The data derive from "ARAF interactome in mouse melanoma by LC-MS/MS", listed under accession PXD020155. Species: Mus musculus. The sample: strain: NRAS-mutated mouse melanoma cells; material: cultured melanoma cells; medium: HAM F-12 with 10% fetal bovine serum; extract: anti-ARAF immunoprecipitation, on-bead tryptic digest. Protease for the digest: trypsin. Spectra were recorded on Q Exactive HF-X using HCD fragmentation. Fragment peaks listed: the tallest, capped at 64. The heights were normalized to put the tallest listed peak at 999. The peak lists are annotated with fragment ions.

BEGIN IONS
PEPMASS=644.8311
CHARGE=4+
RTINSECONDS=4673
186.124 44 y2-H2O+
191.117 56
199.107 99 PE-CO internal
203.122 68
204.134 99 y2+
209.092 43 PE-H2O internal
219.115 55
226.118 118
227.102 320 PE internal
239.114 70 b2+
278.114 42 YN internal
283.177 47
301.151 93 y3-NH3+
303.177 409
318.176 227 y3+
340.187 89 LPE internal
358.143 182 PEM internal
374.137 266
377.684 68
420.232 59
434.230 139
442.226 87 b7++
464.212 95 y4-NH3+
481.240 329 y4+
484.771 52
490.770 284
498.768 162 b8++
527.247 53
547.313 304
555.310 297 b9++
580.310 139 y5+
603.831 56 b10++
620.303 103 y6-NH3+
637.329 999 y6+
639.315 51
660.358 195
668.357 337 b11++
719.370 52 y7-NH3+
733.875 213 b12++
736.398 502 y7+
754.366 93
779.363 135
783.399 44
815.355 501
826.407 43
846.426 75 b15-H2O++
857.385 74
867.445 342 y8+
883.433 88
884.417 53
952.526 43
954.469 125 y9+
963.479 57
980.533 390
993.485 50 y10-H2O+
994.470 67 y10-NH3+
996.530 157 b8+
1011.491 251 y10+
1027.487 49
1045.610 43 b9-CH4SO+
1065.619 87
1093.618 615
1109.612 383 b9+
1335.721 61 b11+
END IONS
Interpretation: THLRDM[Oxidation]IILPEMVGSMVGVYNGK (confidence 0.80); or THLRDMIILPEM[Oxidation]VGSMVGVYNGK (confidence 0.15)
Localization is not certain.
Protein: Small ribosomal subunit protein uS19 (Rps15, P62843) | Position in protein: 78-100 | Organism: Mus musculus